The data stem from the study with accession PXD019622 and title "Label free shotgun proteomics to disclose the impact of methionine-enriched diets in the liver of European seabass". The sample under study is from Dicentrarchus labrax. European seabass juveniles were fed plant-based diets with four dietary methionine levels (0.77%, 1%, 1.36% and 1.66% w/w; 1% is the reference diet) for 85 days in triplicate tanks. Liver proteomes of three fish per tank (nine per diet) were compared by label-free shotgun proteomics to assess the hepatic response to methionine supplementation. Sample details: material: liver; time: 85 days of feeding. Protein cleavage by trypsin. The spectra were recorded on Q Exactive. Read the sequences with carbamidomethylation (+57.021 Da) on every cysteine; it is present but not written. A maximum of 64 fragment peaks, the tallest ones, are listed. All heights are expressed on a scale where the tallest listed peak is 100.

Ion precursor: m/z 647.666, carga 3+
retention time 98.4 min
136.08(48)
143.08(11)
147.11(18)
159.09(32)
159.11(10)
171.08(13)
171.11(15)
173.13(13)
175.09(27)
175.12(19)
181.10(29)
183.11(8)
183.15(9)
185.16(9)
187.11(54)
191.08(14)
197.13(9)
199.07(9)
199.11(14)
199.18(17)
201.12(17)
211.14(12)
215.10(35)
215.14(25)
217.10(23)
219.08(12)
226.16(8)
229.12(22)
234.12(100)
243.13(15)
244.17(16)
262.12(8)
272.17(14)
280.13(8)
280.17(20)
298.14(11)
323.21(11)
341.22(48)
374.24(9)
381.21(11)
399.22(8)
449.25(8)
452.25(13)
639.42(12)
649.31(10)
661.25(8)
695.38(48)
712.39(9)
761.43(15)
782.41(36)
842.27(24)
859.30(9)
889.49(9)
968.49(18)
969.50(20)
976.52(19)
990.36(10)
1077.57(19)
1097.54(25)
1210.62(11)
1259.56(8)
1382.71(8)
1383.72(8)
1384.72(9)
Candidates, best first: {"NFPTVTALEWSPSHNLK": "very high"}
Elemental formula: C89H133N23O26
Monoisotopic mass: 1939.9792 Da
Intensity explained: 31%
Cleavages seen: 9 of 16
Source protein: WD repeat-containing protein 11 (wdr11, A0A8C4FGV2)
Observed mass: 1939.976 Da
Stretches of unproven order: N1-F2, P3-V5, T6-A7, P12-H14, N15-L16
Assignments:
136.08(48) <n/a>
143.08(11) <n/a>
147.11(18) <y1>
159.09(32) <immonium W>
159.11(10) <n/a>
171.08(13) <n/a>
171.11(15) <n/a>
173.13(13) <n/a>
175.09(27) <n/a>
175.12(19) <n/a>
181.10(29) <n/a>
183.11(8) <n/a>
183.15(9) <n/a>
185.16(9) <n/a>
187.11(54) <n/a>
191.08(14) <n/a>
197.13(9) <n/a>
199.07(9) <n/a>
199.11(14) <n/a>
199.18(17) <n/a>
201.12(17) <n/a>
211.14(12) <n/a>
215.10(35) <n/a>
215.14(25) <n/a>
217.10(23) <n/a>
219.08(12) <n/a>
226.16(8) <n/a>
229.12(22) <n/a>
234.12(100) <a2>
243.13(15) <n/a>
244.17(16) <n/a>
262.12(8) <b2>
272.17(14) <n/a>
280.13(8) <n/a>
280.17(20) <n/a>
298.14(11) <n/a>
323.21(11) <n/a>
341.22(48) <n/a>
374.24(9) <y3>
381.21(11) <n/a>
399.22(8) <internal-PTVT>
449.25(8) <n/a>
452.25(13) <n/a>
639.42(12) <n/a>
649.31(10) <n/a>
661.25(8) <n/a>
695.38(48) <y6>
712.39(9) <n/a>
761.43(15) <n/a>
782.41(36) <y7>
842.27(24) <n/a>
859.30(9) <n/a>
889.49(9) <n/a>
968.49(18) <y8>
969.50(20) <y8 13C>
976.52(19) <n/a>
990.36(10) <n/a>
1077.57(19) <n/a>
1097.54(25) <y9>
1210.62(11) <y10>
1259.56(8) <n/a>
1382.71(8) <y12>
1383.72(8) <y12 13C>
1384.72(9) <y12 13C2>